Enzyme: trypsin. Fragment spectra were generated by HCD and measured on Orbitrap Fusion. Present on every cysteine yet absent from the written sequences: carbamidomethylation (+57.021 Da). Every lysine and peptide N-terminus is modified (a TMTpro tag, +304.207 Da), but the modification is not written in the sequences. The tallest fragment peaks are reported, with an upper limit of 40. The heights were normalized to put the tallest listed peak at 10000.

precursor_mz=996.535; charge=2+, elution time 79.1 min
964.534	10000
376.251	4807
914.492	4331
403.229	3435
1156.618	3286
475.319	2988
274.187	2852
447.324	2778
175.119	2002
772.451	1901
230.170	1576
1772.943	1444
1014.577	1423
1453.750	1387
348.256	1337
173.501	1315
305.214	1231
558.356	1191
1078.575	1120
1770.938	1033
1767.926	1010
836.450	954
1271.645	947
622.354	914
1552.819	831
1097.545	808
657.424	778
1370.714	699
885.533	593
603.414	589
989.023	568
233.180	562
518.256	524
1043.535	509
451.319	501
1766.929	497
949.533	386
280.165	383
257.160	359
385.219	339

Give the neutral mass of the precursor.
Mass (neutral) 1991.055 Da, computed as (m/z − 1.00728) × 2.

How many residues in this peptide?
The peptide has 15 residues.

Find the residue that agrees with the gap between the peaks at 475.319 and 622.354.
With a residue mass of 147.035, methionine (M) with oxidation matches the gap of 147.035.

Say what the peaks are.
m/z 175.119: y1
m/z 257.160: y2-NH3
m/z 274.187: y2
m/z 305.214: tag ion
m/z 348.256: a1
m/z 376.251: b1
m/z 385.219: y3-H2O
m/z 403.229: y3
m/z 447.324: a2
m/z 475.319: b2
m/z 518.256: y4
m/z 558.356: b3-CH4SO
m/z 622.354: b3
m/z 657.424: b4-CH4SO
m/z 772.451: b5-CH4SO
m/z 836.450: b5
m/z 885.533: b6-CH4SO
m/z 914.492: y8
m/z 949.533: b6
m/z 964.534: precursor-CH4SO++
m/z 1014.577: b7-CH4SO
m/z 1043.535: y9
m/z 1078.575: b7
m/z 1156.618: y10
m/z 1271.645: y11
m/z 1370.714: y12
m/z 1453.750: y13-CH4SO
m/z 1552.819: y14-CH4SO

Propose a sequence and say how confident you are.
#1 AVM[+15.9949]VDLEPTVVDEVR, 0.99

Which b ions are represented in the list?
b1, b2, b3, b5, b6 and b7.

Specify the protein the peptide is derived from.
Tubulin alpha-8 chain (Tuba8, Q6AY56), residues 65 to 79; number of other genes with the same peptide: 2.

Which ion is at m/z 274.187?
m/z 274.187 is labelled y2, which refers to the last 2 residues (VR), charge 1+.

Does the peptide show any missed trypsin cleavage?
None were missed.